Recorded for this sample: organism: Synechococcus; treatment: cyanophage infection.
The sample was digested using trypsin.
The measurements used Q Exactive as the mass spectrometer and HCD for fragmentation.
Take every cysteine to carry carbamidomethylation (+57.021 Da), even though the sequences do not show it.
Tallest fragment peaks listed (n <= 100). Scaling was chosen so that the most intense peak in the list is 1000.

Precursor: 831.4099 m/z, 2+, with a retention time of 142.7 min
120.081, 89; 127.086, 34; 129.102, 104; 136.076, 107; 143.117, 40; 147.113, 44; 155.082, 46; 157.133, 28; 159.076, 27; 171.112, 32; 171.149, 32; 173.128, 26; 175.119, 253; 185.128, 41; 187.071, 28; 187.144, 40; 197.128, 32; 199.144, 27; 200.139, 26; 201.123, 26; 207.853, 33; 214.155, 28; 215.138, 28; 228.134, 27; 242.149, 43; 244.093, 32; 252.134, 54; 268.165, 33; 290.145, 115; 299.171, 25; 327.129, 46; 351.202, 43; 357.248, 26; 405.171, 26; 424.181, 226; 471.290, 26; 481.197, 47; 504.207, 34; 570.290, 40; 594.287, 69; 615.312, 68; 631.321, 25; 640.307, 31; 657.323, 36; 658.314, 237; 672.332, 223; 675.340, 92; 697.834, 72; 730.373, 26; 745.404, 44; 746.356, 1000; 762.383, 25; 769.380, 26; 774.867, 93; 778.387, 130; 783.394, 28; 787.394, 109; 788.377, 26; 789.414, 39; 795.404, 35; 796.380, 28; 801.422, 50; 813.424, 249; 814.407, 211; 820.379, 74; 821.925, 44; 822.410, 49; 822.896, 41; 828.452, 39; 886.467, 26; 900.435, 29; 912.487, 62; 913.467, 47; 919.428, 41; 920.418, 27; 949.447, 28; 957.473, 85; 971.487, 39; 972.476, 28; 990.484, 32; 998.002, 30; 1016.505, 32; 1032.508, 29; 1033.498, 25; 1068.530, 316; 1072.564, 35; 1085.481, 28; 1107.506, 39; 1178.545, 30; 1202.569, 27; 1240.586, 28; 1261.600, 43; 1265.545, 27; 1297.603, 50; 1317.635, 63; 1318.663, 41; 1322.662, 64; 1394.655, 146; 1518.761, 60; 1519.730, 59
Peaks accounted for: int(GP-CO) (127.09), a2 (143.12), int(GP) (155.08), int(AI-CO) (157.13), b2 (171.11), y1 (175.12), int(AI) (185.13), int(GPP) (252.13), b3 (268.17), y2 (290.15), int(PGGD) (327.13), y3 (405.17), int(PPGGD) (424.18), b7 (594.29), y5 (615.31), y13-H2O++ (640.31), y6 (672.33), y14++ (697.83), y15++ (746.36), b9 (762.38), y16++ (774.87), p-H2O++ (822.41), p-NH3++ (822.90), y8 (900.44), y9 (971.49), b11-H2O (972.48), b11 (990.48), y10 (1068.53), y12 (1240.59), y13 (1297.60), y14 (1394.66)
Proposed sequence: LGPPGGDPAIDGPLDDR (99%)
PTMs: none; Molecular formula: C71H112N20O26; Share of listed intensity explained: 48%; Bonds covered: 13 of 16